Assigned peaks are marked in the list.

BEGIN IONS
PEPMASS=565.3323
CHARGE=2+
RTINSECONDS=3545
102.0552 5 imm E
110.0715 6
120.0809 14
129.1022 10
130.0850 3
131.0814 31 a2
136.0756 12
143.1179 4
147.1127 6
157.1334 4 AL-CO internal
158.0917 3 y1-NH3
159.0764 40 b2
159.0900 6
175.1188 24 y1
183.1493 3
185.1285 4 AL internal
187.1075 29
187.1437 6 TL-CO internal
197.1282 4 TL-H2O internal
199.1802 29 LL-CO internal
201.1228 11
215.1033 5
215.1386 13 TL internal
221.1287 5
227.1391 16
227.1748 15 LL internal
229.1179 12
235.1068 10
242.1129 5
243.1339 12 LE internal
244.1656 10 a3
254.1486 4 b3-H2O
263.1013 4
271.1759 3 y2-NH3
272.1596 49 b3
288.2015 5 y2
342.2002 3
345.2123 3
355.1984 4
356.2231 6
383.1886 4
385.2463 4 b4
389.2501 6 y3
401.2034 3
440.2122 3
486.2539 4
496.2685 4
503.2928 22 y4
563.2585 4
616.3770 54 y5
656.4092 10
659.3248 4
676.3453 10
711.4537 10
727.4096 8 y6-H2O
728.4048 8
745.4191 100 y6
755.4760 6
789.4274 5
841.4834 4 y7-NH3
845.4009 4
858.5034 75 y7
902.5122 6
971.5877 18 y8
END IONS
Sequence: SALLELNTLR
ID confidence: confident, 99%
Modifications: none
Formula: C49H88N14O16
Theoretical neutral mass: 1128.6503 Da
Precursor error: -0.2 ppm
Share of listed intensity explained: 68%
Backbone bonds with an ion: 8 of 9
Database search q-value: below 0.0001
Measured neutral mass: 1128.650 Da
Residues whose order the peaks leave open: S1-A2

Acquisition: Sampled organism(s): Drosophila melanogaster. The peptides result from digestion with trypsin. Peptides were fragmented with HCD and the spectra were recorded on Q Exactive.